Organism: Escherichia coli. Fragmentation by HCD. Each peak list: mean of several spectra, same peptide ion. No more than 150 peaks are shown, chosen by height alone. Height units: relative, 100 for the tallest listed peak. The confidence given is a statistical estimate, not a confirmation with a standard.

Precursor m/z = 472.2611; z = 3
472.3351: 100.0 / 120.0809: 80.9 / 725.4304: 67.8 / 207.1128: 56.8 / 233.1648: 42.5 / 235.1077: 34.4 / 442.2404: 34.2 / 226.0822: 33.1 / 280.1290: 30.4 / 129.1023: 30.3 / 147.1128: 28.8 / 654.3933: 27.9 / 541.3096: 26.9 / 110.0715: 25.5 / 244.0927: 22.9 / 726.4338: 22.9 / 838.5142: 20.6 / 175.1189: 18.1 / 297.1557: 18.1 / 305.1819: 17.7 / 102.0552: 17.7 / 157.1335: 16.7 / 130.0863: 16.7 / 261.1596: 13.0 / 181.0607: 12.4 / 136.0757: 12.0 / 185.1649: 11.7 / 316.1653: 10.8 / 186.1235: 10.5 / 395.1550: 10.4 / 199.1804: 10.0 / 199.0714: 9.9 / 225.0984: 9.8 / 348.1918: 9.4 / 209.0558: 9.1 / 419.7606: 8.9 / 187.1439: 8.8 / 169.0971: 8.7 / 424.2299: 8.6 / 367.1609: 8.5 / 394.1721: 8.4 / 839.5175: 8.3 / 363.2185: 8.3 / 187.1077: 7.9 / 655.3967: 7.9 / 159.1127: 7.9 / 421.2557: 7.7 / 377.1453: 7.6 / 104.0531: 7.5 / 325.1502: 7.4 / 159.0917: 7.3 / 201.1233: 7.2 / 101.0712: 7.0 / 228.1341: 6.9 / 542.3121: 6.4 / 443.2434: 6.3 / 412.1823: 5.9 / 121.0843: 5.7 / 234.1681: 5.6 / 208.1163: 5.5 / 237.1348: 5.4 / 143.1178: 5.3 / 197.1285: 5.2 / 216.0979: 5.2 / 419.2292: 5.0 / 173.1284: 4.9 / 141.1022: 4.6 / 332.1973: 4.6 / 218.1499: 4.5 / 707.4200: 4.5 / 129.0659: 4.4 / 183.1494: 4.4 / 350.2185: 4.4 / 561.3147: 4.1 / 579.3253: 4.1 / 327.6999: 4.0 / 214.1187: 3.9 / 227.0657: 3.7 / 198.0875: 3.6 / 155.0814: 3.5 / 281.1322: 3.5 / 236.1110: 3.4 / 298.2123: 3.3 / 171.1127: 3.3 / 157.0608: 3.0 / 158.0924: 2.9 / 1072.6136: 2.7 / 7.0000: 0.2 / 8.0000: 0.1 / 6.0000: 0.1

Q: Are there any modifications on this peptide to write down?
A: Modifications to report: none.

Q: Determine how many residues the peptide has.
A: 13 residues long.

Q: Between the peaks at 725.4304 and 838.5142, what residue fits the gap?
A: With a residue mass of 113.0841, leucine or isoleucine (L/I) matches the gap of 113.0838.

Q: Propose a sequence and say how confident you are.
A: ENVSFIALVHSAK, confident

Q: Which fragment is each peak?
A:
147.1128: y1+ +K
218.1499: y2+ +A
305.1819: y3+ +S
442.2404: y4+ +H
541.3096: y5+ +V
654.3933: y6+ +L
327.6999: y6++
725.4304: y7+ +A
363.2185: y7++
838.5142: y8+ +I
419.7606: y8++
1072.6136: y10+ +SF
244.0927: b2+ +EN
129.1023: y1-H2O+
130.0863: y1-NH3+
201.1233: y2-NH3+
424.2299: y4-H2O+
707.4200: y7-H2O+
226.0822: b2-H2O+
227.0657: b2-NH3+
325.1502: b3-H2O+
412.1823: b4-H2O+
102.0552: a1+
216.0979: a2+
159.1127: int. VS-CO
169.0971: int. VS-H2O
186.1235: int. NV-CO
187.1077: int. VS
207.1128: int. SF-CO
214.1187: int. NV
225.0984: int. HS
233.1648: int. FI-CO
235.1077: int. SF
237.1348: int. VH
261.1596: int. FI
298.2123: int. IAL
332.1973: int. FIA
348.1918: int. SFI
350.2185: int. LVH
419.2292: int. SFIA
421.2557: int. ALVH
110.0715: immonium H
120.0809: immonium F
121.0843: immonium F M+1
208.1163: int. SF-CO M+1
234.1681: int. FI-CO M+1
236.1110: int. SF M+1
443.2434: y4+ M+1
542.3121: y5+ M+1
655.3967: y6+ M+1
726.4338: y7+ M+1
839.5175: y8+ M+1

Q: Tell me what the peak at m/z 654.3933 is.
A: m/z 654.3933 is identified as y6+, representing the last 6 residues (LVHSAK), charge 1+.

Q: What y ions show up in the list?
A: y1, y2, y3, y4, y5, y6, y7, y8 and y10.

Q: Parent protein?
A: Putative glycosyltransferase WbbK (wbbK, P37751), residues 33 to 45.